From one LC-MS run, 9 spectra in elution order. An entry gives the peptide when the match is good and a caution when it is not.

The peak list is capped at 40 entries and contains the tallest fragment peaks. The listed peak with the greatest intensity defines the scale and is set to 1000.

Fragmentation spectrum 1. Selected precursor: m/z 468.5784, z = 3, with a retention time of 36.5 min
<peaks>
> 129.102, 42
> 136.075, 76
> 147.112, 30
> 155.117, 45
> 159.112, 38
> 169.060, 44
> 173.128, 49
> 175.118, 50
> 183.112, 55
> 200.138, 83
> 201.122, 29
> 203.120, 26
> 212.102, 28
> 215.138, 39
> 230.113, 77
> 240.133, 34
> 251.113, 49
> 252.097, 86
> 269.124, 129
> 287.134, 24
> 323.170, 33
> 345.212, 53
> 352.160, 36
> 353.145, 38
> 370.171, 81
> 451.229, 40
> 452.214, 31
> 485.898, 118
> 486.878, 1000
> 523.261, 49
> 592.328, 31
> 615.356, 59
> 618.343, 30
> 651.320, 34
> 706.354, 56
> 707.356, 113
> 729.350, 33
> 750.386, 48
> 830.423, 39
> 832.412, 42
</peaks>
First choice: QTSQIGGSSKAPSR [low]
Peak labels: y1 175.118, b2-H2O 212.102, b2 230.113, b11^2 523.261

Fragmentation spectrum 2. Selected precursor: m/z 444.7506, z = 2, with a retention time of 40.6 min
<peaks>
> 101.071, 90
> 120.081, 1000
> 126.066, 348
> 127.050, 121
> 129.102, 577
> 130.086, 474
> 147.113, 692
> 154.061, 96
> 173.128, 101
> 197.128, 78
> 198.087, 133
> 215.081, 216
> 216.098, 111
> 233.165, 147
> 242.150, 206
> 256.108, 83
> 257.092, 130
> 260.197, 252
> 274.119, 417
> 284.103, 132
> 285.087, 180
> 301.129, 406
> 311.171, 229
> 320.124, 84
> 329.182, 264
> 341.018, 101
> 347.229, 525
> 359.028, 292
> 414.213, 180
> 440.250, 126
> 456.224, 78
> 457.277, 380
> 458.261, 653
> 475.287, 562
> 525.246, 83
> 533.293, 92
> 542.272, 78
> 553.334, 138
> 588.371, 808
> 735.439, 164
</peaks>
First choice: YHLGTVAK [fairly high]
Peak labels: y1-H2O 129.102, y1-NH3 130.086, y1 147.113, b2 301.129, GTVA internal 329.182, b3 414.213, y5-H2O 457.277, y5-NH3 458.261, y5 475.287, y6 588.371

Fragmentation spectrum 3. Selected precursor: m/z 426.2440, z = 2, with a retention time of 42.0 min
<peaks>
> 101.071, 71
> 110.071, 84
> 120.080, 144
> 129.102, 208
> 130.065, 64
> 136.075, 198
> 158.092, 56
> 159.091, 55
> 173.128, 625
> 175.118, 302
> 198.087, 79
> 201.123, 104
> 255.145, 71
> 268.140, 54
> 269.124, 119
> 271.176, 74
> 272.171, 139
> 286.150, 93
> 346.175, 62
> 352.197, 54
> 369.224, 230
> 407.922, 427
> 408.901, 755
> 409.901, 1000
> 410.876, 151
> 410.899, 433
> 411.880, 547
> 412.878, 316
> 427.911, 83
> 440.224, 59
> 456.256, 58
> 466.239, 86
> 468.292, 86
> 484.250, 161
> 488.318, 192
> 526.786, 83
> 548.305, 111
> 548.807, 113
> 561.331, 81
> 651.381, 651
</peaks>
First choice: TPRQPPR [fairly high]
Peak labels: imm(Q) 101.071, y1-NH3 158.092, y1 175.118, y2-NH3 255.145, y2 272.171, y3-NH3 352.197, y3 369.224, b4-NH3 466.239

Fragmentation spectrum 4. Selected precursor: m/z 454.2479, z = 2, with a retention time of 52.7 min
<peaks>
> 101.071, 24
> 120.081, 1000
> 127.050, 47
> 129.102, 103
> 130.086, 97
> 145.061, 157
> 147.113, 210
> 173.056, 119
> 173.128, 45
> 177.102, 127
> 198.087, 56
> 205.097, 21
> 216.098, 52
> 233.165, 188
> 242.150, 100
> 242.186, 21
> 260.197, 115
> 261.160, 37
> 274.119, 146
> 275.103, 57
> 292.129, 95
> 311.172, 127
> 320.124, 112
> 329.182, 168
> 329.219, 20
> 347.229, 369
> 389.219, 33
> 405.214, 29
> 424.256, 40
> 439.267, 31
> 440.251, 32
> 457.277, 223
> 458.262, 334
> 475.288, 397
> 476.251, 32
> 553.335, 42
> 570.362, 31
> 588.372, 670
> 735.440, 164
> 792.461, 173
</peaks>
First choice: DGLYQALK [low]; DGLSLQFK [very low]
Another sequence also explains some of the peaks.
Peak labels (first sequence): imm(Q) 101.071, y1-H2O 129.102, y1-NH3 130.086, a2 145.061, y1 147.113, b2 173.056, y2-H2O 242.186, y2 260.197, y6 735.440, y7 792.461

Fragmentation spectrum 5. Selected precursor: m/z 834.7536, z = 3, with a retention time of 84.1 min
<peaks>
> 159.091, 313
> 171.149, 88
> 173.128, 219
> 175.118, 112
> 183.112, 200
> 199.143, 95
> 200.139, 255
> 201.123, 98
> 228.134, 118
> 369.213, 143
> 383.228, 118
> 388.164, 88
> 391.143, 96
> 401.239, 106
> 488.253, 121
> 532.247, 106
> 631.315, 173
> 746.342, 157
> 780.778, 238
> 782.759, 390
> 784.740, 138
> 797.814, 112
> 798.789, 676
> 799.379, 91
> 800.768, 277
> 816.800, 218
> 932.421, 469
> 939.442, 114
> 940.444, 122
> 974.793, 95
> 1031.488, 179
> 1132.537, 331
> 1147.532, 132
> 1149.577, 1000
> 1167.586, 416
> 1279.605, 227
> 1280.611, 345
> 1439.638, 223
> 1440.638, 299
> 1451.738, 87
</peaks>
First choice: unknown

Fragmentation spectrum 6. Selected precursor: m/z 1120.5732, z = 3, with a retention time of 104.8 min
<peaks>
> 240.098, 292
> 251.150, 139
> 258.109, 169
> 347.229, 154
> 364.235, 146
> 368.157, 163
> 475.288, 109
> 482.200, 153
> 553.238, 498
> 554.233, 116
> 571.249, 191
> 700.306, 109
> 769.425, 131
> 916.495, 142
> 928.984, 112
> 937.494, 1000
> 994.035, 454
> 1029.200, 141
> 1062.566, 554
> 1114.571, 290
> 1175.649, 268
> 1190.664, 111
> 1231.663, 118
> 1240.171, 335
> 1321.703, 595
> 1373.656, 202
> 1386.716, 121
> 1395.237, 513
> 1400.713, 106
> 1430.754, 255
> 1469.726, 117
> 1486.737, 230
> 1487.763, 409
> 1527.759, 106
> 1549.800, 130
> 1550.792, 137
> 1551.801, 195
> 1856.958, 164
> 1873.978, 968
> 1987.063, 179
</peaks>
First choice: EQQNAFYEILHLPNLTEEQRNGFIQSLK [high]
Peak labels: b2-H2O 240.098, LH internal 251.150, b2 258.109, y3 347.229, ILH internal 364.235, b3-H2O 368.157, y4 475.288, b4-H2O 482.200, b5-H2O 553.238, b5 571.249, b6-H2O 700.306, y16-NH3^2 928.984, y16^2 937.494, y17^2 994.035, y18^2 1062.566, precursor-H2O^3 1114.571, y20^2 1175.649, y10 1190.664, y21-NH3^2 1231.663, y21^2 1240.171, y22^2 1321.703, b11 1373.656, y23-NH3^2 1386.716, y23^2 1395.237, y24^2 1430.754, b12 1486.737, y13 1549.800, y13 iso1 1550.792, y26^2 1551.801, y16-NH3 1856.958, y16 1873.978, y17 1987.063

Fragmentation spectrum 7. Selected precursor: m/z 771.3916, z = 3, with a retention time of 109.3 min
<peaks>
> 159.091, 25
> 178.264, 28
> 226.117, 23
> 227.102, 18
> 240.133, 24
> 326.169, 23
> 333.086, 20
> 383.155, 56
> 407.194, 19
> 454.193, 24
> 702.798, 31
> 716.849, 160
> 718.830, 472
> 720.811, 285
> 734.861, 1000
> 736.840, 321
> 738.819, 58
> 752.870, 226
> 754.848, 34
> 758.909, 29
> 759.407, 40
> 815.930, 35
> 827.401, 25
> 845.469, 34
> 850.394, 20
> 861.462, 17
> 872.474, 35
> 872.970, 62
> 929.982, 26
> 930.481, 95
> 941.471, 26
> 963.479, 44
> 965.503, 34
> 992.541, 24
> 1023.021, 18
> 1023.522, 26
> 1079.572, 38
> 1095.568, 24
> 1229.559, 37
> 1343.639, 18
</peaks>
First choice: (pyro)-QGVDADINGLRQVLDNLTMEK [fairly high]
Peak labels: a3 240.133, b4 383.155, y3 407.194, b5 454.193, y13^2 758.909, y13^2 iso1 759.407, y14^2 815.930, y7 850.394, y15^2 872.474, y15^2 iso1 872.970, y16^2 929.982, y8 963.479, y17^2 965.503, y18^2 1023.021, y18^2 iso1 1023.522

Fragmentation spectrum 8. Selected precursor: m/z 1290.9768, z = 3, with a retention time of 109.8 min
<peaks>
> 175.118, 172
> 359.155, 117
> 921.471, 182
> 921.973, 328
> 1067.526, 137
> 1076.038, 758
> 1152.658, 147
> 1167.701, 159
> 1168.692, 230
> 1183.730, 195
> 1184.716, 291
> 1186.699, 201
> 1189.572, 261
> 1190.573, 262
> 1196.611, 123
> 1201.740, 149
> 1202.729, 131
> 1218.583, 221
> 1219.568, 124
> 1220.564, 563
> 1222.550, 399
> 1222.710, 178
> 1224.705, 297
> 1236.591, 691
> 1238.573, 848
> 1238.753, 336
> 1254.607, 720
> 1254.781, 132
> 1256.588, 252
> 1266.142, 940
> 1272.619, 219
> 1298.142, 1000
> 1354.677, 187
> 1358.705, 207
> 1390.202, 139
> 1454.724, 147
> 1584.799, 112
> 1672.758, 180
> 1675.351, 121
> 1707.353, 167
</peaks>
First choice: GTEAVGSTFLEAIPM(ox)SLPPDVEFNRPFLC(cam)ILYDR [fairly high]
Peak labels: y1 175.118, b4 359.155, y14^2 921.471, y14^2 iso1 921.973, y17-NH3^2 1067.526, y17^2 1076.038, y9 1196.611, y21-CH4SO^2 1266.142, y21^2 1298.142, y22^2 1354.677, y23^2 1390.202, y24^2 1454.724, y26^2 1584.799, y29-CH4SO^2 1675.351, y29^2 1707.353

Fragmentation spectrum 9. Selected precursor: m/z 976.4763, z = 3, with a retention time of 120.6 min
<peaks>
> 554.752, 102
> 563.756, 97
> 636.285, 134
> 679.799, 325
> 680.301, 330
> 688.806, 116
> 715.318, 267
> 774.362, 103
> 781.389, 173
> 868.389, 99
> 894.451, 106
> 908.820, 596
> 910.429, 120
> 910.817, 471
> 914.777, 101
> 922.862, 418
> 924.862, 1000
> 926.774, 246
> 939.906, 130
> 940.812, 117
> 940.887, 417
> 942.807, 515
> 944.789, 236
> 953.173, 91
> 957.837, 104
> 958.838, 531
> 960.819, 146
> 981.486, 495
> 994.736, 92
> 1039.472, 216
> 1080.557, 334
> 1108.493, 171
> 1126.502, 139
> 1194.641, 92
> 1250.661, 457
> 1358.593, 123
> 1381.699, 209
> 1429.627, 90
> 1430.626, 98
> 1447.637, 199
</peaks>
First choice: MPDGPVALEESYSAVMGIVSEVEQYVK [fairly high]
Peak labels: b8 781.389, y7 894.451, b9 910.429, y8 981.486, b10 1039.472, y9 1080.557, b11-H2O 1108.493, b11 1126.502, y11 1250.661, b13-H2O 1358.593, y12 1381.699, b14-H2O 1429.627, b14-H2O iso1 1430.626, b14 1447.637

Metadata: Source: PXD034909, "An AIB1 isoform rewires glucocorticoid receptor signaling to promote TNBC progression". Sample origin: Homo sapiens. Conditions of this sample: strain: HEK-293T; material: cells; genotype: transient overexpression of murine AIB1 exon 5 skipped isoform (AIB1∆5); time: 24 h after transfection; treatment: pull-down with anti-AIB1 antibody; extract: AIB1 immunoprecipitate. Enzymatic digestion was performed using trypsin. Instrument: Orbitrap Fusion Lumos; fragmentation: HCD.